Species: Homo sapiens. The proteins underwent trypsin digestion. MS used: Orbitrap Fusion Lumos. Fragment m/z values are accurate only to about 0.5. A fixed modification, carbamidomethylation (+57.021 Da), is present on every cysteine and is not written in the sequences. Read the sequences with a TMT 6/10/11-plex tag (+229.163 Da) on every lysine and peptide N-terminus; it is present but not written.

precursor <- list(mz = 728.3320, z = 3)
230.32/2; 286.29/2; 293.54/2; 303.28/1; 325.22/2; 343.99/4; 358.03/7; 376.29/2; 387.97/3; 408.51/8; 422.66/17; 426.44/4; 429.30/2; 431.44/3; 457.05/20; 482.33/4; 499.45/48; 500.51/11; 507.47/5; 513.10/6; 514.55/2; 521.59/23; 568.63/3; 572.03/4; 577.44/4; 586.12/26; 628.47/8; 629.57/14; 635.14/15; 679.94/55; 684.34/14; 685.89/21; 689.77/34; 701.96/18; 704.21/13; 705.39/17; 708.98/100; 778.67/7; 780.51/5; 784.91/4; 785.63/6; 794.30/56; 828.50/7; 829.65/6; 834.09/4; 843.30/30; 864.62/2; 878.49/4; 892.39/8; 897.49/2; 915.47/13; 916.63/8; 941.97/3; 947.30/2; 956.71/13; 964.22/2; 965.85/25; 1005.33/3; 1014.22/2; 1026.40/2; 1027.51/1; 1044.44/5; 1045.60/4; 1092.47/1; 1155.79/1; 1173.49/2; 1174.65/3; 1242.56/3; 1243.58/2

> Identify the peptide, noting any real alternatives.
QAREES[+79.9663]EESEAEPVQR - 99%

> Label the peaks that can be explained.
286.29 y2-NH3 | 303.28 y2 | 422.66 b5++ | 429.30 b2 | 457.05 b6-H3PO4++ | 482.33 y4-NH3 | 499.45 y4 | 500.51 y4 iso1 | 521.59 b7-H3PO4++ | 586.12 b8-H3PO4++ | 628.47 y5 | 629.57 b9-H3PO4++ | 635.14 b8++ | 778.67 b11++ | 794.30 b12-H3PO4++ | 828.50 y7 | 843.30 b12++ or b5 | 864.62 y15-H3PO4++ | 892.39 b14-H3PO4++ | 915.47 y8 | 916.63 y8 iso1 | 1044.44 y9 | 1045.60 y9 iso1 | 1173.49 y10 | 1242.56 y11-H3PO4 | 1243.58 y11-H3PO4 iso1

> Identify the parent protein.
HIRA-interacting protein 3 (HIRIP3, Q9BW71), residues 191 to 206.

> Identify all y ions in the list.
y2, y4, y5, y7, y8, y9 and y10.